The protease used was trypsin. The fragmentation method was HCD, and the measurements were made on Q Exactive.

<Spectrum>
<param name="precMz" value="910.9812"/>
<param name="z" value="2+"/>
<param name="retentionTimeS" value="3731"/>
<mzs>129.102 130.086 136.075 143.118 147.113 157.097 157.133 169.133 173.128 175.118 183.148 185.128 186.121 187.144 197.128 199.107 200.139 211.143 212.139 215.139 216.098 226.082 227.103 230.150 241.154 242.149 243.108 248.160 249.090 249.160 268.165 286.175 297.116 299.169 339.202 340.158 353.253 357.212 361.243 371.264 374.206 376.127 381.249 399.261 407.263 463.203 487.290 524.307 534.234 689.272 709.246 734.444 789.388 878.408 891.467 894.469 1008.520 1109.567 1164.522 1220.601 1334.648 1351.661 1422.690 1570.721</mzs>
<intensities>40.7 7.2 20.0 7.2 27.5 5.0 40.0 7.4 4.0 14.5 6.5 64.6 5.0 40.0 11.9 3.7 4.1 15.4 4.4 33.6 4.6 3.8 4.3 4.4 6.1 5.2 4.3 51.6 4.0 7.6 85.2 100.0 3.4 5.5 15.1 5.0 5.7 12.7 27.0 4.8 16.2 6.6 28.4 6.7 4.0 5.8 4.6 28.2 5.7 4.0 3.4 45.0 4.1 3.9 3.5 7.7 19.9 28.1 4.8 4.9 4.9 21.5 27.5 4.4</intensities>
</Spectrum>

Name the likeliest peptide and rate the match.
AITIANQTNC[+57.0215]PLYITK (99%)

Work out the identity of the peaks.
286.175 b3, 268.165 b3-18, 185.128 b2, 248.160 y2, 734.444 y6, 129.102 y1-18, 187.144 internal IT-28, 157.133 a2, 215.139 internal IT, 381.249 b4-18, 524.307 y4, 1109.567 y9, 1422.690 y12, 147.113 y1, 361.243 y3, 1351.661 y11, 136.075 imm. Y, 1008.520 y8, 374.206 internal PLY, 211.143 internal PL, 197.128 internal IT-18, 894.469 y7, 130.086 y1-17, 399.261 b4, 376.127 internal TNC[+57.0215], 183.148 internal PL-28, 534.234 internal C[+57.0215]PLY, 299.169 internal IAN, 1220.601 y10-17, 1334.648 y11-17, 371.264 a4, 216.098 internal TN, 487.290 internal PLYI, 230.150 y2-18, 243.108 internal NQ

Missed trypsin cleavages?
No.

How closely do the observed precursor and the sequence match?
Calc. m/z 910.9824, error -1.3 ppm.

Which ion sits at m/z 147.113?
The ion observed at m/z 147.113 is y1. It represents the last residue (K), charge 1+.

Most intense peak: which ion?
The peak at m/z 286.175 belongs to b3, i.e. the first 3 residues (AIT), charge 1+.